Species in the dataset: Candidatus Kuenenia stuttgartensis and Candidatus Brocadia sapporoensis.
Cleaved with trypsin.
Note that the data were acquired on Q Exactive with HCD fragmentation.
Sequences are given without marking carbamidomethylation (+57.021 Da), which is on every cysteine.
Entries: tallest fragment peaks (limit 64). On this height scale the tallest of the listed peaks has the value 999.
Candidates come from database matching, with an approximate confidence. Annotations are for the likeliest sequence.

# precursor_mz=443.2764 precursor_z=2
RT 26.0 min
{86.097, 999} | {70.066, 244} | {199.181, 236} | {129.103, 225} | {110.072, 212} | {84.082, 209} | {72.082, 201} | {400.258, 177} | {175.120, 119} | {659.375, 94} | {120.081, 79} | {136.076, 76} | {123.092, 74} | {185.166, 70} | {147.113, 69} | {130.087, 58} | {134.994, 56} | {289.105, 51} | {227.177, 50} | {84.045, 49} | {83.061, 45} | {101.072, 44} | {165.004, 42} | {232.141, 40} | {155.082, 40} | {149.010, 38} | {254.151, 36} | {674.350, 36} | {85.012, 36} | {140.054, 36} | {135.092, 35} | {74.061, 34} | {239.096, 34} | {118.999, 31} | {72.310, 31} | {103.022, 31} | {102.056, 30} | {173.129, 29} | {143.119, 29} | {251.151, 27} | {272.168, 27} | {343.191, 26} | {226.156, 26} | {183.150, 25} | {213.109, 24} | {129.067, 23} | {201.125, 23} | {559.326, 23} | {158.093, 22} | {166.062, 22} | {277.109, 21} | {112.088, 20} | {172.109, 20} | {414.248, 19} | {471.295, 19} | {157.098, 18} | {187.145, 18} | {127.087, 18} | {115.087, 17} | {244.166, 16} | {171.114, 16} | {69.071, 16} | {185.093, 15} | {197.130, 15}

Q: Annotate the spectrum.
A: 147.113 (y1 +K); 400.258 (y4 +PGV); 471.295 (y5 +A); 659.375 (y7 +ST); 227.177 (b2 +LL); 129.103 (y1-H2O); 130.087 (y1-NH3); 199.181 (a2); 127.087 (int. PG-CO); 155.082 (int. PG); 157.098 (int. GV); 173.129 (int. LS-CO); 201.125 (int. LS); 254.151 (int. PGV); 70.066 (immonium P); 72.082 (immonium V); 74.061 (immonium T); 84.082 (immonium K-NH3); 86.097 (immonium L/I)

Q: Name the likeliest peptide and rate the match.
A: LLSTAPGVK
Est. probability: 0.99